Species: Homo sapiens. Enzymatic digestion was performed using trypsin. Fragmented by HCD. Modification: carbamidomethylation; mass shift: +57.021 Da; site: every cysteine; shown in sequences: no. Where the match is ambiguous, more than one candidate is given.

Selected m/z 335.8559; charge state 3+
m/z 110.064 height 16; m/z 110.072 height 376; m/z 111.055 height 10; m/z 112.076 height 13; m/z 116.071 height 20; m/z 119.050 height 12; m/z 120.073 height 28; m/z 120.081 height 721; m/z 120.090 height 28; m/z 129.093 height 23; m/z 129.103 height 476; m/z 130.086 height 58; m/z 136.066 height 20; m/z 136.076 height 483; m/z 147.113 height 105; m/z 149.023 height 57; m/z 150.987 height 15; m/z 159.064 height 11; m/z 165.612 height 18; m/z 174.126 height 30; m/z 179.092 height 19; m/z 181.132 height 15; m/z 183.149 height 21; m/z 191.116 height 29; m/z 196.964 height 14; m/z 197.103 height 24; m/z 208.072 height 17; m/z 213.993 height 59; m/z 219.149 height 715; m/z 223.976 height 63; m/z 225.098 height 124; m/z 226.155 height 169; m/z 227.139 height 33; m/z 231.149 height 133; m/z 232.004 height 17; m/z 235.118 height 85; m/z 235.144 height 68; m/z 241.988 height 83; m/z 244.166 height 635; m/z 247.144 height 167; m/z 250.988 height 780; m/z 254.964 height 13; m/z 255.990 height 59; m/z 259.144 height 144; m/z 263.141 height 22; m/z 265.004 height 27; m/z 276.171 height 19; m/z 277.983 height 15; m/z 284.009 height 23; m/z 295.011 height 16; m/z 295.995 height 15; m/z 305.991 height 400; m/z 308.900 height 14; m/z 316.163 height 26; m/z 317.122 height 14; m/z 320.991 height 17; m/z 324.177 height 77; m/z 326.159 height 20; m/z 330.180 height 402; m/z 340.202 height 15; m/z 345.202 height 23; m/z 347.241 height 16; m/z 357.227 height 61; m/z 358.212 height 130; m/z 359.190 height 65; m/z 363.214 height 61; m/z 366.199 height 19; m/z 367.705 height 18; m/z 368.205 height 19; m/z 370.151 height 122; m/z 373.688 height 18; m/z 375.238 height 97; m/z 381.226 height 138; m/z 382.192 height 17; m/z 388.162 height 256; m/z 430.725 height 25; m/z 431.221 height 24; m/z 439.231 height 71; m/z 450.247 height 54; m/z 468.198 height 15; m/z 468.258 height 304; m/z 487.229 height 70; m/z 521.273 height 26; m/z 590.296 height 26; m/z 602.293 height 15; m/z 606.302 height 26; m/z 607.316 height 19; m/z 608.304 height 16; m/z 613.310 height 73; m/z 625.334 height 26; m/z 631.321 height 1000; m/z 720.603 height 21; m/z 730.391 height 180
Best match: KFVYSHPK
Chance of being right: 99%
Elemental formula: C49H72N12O11 | Calculated monoisotopic mass: 1004.5444 Da | Precursor error: +1.5 ppm | Explained intensity: 74% | Backbone bonds with an ion: 7 of 7 | Source protein: Fanconi anemia group M protein (FANCM, Q8IYD8) | Observed mass: 1004.546 Da
Marked peaks: 110.07 (immonium H) | 120.08 (immonium F) | 129.10 (y1-H2O) | 130.09 (y1-NH3) | 136.08 (immonium Y) | 147.11 (y1) | 191.12 (y3++) | 197.10 (internal SH-CO) | 219.15 (internal FV-CO) | 225.10 (internal SH) | 226.16 (y2-H2O) | 227.14 (y2-NH3) | 235.12 (internal HP) | 235.14 (internal VY-CO) | 244.17 (y2) | 247.14 (internal FV) | 259.14 (b2-NH3) | 263.14 (internal VY) | 276.17 (b2) | 316.16 (y5++) | 330.18 (parent-NH3+++) | 347.24 (a3) | 357.23 (b3-H2O) | 358.21 (b3-NH3) | 363.21 (y3-H2O) | 370.15 (internal YSH-H2O) | 375.24 (b3) | 381.23 (y3) | 388.16 (internal YSH) | 439.23 (y7++) | 450.25 (y4-H2O) | 468.26 (y4) | 487.23 (internal VYSH) | 521.27 (b4-NH3) | 608.30 (b5-NH3) | 613.31 (y5-H2O) | 625.33 (b5) | 631.32 (y5) | 730.39 (y6)